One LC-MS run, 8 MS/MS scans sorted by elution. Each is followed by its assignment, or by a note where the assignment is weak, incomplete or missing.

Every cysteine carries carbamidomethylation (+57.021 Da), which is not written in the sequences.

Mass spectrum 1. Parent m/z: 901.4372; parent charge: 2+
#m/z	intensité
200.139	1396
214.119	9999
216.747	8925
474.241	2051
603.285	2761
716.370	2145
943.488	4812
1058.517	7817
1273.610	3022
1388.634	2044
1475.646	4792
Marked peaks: 474.241: y4; 603.285: y5; 716.370: y6; 943.488: y8; 1058.517: y9; 1273.610: y11; 1388.634: y12; 1475.646: y13; 214.119: b2
Proposed peptide: VNISDSQN(deam)NILEQGNR (prob. 95%)

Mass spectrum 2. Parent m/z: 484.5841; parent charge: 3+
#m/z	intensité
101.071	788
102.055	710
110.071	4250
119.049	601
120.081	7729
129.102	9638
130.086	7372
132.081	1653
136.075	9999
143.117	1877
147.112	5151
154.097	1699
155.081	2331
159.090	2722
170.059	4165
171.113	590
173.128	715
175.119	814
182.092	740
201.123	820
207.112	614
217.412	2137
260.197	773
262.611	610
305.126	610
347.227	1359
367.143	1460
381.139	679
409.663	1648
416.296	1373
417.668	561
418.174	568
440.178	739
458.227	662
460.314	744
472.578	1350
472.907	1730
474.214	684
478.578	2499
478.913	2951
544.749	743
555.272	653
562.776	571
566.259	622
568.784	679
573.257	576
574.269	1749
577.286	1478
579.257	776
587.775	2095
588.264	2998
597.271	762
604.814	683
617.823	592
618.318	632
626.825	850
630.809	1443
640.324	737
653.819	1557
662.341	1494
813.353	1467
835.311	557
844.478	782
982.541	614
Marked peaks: 147.112: y1; 260.197: y2; 347.227: y3; 460.314: y4; 577.286: y10^2; 626.825: y11^2; 662.341: y12^2; 129.102: y1-18; 130.086: y1-17; 568.784: y10-17^2; 617.823: y11-18^2; 618.318: y11-17^2; 653.819: y12-17^2; 182.092: b2-18; 101.071: a1; 478.578: p-18^3; 478.913: p-17^3
Proposed peptide: QAVTNPETILSIK and a calcium ion in place of two protons (+37.947 Da), position not fixed by the fragments (prob. 90%)

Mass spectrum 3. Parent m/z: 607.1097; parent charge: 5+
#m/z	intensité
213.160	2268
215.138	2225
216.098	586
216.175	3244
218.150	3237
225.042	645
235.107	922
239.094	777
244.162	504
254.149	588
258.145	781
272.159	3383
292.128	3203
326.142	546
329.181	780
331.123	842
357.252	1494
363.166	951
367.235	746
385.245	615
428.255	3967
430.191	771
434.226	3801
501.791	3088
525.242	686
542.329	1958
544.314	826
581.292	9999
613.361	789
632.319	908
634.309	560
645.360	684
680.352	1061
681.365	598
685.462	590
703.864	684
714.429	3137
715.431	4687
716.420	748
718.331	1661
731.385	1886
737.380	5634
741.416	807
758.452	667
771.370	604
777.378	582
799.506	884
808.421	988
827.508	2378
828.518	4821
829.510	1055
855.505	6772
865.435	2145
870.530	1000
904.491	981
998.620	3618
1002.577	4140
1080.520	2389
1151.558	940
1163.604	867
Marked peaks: 218.150: y2; 434.226: y4; 581.292: y5; 680.352: y6; 737.380: y7; 808.421: y8; 865.435: y9; 1080.520: y12; 1151.558: y13; 542.329: b6; 613.361: b7; 741.416: b8; 904.491: b9; 329.181: y3-18; 216.098: internal ASG; 331.123: internal SGAD; 363.166: internal AQY
Proposed peptide: GKTIAAAQYASGADVIYQAAGGTGAGVFSEAK isolated at M+1 (prob. 90%)

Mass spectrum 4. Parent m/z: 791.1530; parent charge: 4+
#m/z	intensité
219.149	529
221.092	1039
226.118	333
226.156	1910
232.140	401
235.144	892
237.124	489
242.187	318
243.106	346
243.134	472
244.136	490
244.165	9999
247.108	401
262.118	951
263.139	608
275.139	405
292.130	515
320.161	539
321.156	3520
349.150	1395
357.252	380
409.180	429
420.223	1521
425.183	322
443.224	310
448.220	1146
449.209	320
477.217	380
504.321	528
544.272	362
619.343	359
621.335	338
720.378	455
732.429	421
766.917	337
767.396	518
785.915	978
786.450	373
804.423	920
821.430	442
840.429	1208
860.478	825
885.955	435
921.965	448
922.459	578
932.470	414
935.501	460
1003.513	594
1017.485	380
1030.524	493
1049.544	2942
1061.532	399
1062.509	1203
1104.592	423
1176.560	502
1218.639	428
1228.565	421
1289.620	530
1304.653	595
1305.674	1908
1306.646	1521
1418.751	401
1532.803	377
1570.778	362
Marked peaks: 244.165: y2; 357.252: y3; 504.321: y4; 619.343: y5; 732.429: y6; 1218.639: y10; 1305.674: y11; 1418.751: y12; 1532.803: y13; 840.429: y14^2; 921.965: y15^2; 349.150: b4; 448.220: b5; 804.423: b8; 932.470: b9; 1003.513: b10; 226.156: y2-18; 1228.565: y21-17^2; 544.272: b11-17^2; 321.156: a4; 420.223: a5; 221.092: internal GY; 235.144: internal YV-28; 242.187: internal LK; 243.134: internal EI; 262.118: internal FN; 263.139: internal YV; 292.130: internal AGY; 320.161: internal GYV; 425.183: internal YFN; 443.224: internal KDQA; 922.459: y15^2 M+1
Proposed peptide: GAGYVLKDQATNTYFNISDNKEIN(deam)FLPK (prob. 95%)

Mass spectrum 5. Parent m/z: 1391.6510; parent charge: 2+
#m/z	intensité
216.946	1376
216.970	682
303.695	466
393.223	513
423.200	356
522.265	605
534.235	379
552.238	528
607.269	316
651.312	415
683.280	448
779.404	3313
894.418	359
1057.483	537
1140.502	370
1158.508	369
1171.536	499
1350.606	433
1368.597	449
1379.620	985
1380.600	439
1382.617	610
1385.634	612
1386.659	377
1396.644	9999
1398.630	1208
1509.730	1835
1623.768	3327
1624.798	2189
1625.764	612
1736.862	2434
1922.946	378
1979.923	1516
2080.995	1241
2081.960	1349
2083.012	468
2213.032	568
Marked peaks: 393.223: y3; 522.265: y4; 651.312: y5; 779.404: y6; 894.418: y7; 1057.483: y8; 1171.536: y9; 1396.644: y11; 1509.730: y12; 1623.768: y13; 1736.862: y14; 1922.946: y15; 1979.923: y16; 2080.995: y17; 1158.508: b12; 1385.634: b14; 1379.620: y11-17; 423.200: b6-18; 552.238: b7-18; 683.280: b8-18; 1140.502: b12-18; 1382.617: p-17^2
Proposed peptide: GTGPGAEMTGWLNLPQNYDKEEFAR isolated at M+1 (prob. 99%)

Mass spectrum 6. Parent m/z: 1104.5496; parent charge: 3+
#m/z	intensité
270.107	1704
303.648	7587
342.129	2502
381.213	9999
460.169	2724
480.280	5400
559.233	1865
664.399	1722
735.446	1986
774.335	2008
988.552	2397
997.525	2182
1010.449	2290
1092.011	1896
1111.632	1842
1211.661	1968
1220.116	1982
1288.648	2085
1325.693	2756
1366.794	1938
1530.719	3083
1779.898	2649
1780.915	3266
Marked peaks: 381.213: y3; 480.280: y4; 664.399: y6; 735.446: y7; 997.525: y9; 1211.661: y11; 1325.693: y12; 1779.898: y16; 460.169: b5; 559.233: b6; 774.335: b8; 1010.449: b10; 1530.719: b15; 270.107: b3-18; 1092.011: b21-17^2; 342.129: internal PDE; 1780.915: y16 M+1
Proposed peptide: DATDGVQSVHVAVNHPDEINTLFDAAIVYAK isolated at M+2 (prob. 80%); alternatively another sequence or form (prob. 20%)

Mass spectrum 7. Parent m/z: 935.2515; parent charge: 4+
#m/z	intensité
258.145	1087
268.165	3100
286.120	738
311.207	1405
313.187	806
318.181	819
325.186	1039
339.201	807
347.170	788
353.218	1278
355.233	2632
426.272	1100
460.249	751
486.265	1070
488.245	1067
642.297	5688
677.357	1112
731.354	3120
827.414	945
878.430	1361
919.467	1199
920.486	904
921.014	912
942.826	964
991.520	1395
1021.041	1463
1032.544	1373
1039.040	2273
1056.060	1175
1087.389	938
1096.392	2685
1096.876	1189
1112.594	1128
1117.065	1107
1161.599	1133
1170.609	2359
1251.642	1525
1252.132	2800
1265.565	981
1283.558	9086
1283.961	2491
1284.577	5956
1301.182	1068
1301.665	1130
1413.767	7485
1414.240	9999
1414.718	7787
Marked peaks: 677.357: y6; 919.467: y8; 460.249: y8^2; 1161.599: y10; 1039.040: y19^2; 1251.642: y22^2; 1301.182: y23^2; 1414.240: y25^2; 355.233: b3; 426.272: b4; 268.165: internal PGI; 313.187: internal IQA; 318.181: internal GFL; 339.201: internal APGI; 347.170: internal QAF
Proposed peptide: LIQAFAPGIPQ(deam)VYYVGFLAGKNDLELLESTKEGR (prob. 25%); alternatively LIQAFAPGIPQVYYVGFLAGKNDLELLESTKEGR isolated at M+1 (prob. 20%); alternatively LIQAFAPGIPQVYYVGFLAGKN(deam)DLELLESTKEGR (prob. 20%); alternatively another sequence or form (prob. 35%)

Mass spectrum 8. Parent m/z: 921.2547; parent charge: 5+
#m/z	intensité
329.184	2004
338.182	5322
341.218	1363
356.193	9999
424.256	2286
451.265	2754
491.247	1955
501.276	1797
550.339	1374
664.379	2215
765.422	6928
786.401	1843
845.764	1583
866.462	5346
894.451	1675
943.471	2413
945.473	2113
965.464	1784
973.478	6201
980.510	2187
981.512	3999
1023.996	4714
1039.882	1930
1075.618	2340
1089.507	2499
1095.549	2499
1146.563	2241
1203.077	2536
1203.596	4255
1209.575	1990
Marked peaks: 338.182: y2; 451.265: y3; 550.339: y4; 664.379: y5; 765.422: y6; 866.462: y7; 980.510: y8; 1095.549: y9; 1209.575: y10; 329.184: b3; 894.451: b23^3; 943.471: b24^3; 424.256: b4-18; 981.512: y8 M+1
Proposed peptide: NITLKPMDIEEARLQMDLLGHDFFIYTDANDNTTNVLYR isolated at M+2 (prob. 70%); alternatively N(deam)ITLKPMDIEEARLQMDLLGHDFFIYTDANDNTTNVLYR isolated at M+1 (prob. 10%); alternatively NITLKPMDIEEARLQ(deam)MDLLGHDFFIYTDANDNTTNVLYR isolated at M+1 (prob. 5%); alternatively another sequence or form (prob. 15%)

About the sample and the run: The sample material stems from Streptococcus mutans serotype C. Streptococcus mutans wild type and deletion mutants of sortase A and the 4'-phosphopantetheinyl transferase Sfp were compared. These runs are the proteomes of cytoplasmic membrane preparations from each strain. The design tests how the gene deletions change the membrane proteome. The sample: material: cytoplasmic membrane; medium: Terleckyj defined medium; genotype: srtA deletion. For digestion, trypsin was used. The mass spectrometer was Q Exactive HF.